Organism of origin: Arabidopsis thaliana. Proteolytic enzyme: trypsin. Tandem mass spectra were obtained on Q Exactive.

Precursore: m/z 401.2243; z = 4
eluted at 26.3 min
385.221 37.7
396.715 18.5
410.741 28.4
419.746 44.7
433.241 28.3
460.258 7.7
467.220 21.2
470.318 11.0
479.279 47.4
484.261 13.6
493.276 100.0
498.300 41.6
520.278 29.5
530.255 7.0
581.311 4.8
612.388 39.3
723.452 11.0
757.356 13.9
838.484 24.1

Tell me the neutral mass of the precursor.
1600.868 Da, which is the difference m/z − 1.00728 multiplied by 4.

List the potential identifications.
LRDLPKDFPSTNAK (confidence 99%)

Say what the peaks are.
433.241 is y4 | 520.278 is y5 | 385.221 is b3 | 498.300 is b4 | 723.452 is b6 | 838.484 is b7 | 419.746 is b7 2+ | 493.276 is b8 2+ | 410.741 is b7-H2O 2+ | 396.715 is precursor-H2O 4+

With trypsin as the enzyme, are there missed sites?
Uncut after R2 and K6; total 2.

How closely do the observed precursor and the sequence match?
The expected m/z is 401.2216, making the error +6.7 ppm.

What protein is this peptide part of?
Bifunctional L-3-cyanoalanine synthase/cysteine synthase C1, mitochondrial (CYSC1, Q9S757), residues 37 to 50; the same sequence is also encoded elsewhere (other genes: 1).

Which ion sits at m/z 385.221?
The ion at m/z 385.221 is b3, corresponding to the first 3 residues (LRD), charge 1+.